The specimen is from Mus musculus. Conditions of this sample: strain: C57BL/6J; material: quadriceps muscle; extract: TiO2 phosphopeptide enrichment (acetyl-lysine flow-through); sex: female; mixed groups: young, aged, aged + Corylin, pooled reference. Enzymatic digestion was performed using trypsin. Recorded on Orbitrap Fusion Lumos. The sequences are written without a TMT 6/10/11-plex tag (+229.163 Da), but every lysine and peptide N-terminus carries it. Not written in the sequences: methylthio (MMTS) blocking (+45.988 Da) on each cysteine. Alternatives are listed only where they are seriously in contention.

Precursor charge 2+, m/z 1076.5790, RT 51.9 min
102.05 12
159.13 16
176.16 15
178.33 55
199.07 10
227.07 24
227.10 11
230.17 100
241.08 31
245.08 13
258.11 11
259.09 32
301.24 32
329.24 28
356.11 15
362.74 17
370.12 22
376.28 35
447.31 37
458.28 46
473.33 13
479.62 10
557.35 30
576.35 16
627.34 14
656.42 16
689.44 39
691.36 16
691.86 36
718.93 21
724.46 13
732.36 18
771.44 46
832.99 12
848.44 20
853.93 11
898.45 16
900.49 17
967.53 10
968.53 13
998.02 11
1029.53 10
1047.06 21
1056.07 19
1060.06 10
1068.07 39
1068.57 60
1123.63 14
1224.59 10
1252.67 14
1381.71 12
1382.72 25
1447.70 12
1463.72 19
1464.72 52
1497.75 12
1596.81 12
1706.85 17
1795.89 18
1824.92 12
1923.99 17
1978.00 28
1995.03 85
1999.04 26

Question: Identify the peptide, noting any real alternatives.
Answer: VEVVDEERYDIEAK
Estimated confidence: confident
Alternatives: none in contention

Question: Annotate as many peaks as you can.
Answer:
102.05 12 Imm-E
159.13 16 ?
176.16 15 ?
178.33 55 ?
199.07 10 ?
227.07 24 ?
227.10 11 ?
230.17 100 intact tag
241.08 31 ?
245.08 13 ?
258.11 11 ?
259.09 32 ?
301.24 32 a1
329.24 28 b1
356.11 15 ?
362.74 17 ?
370.12 22 ?
376.28 35 y1
447.31 37 y2
458.28 46 b2
473.33 13 ?
479.62 10 ?
557.35 30 b3
576.35 16 y3
627.34 14 ?
656.42 16 b4
689.44 39 y4
691.36 16 y9^2
691.86 36 ?
718.93 21 ?
724.46 13 ?
732.36 18 b10^2
771.44 46 b5
832.99 12 ?
848.44 20 ?
853.93 11 ?
898.45 16 ?
900.49 17 b6
967.53 10 y6
968.53 13 ?
998.02 11 ?
1029.53 10 b7
1047.06 21 ?
1056.07 19 ?
1060.06 10 ?
1068.07 39 prec-NH3^2
1068.57 60 prec-NH3^2+i
1123.63 14 y7
1224.59 10 ?
1252.67 14 y8
1381.71 12 y9
1382.72 25 ?
1447.70 12 ?
1463.72 19 b10
1464.72 52 ?
1497.75 12 ?
1596.81 12 ?
1706.85 17 ?
1795.89 18 ?
1824.92 12 ?
1923.99 17 ?
1978.00 28 ?
1995.03 85 ?
1999.04 26 ?

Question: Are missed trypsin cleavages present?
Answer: 1; cleavage was missed after R8.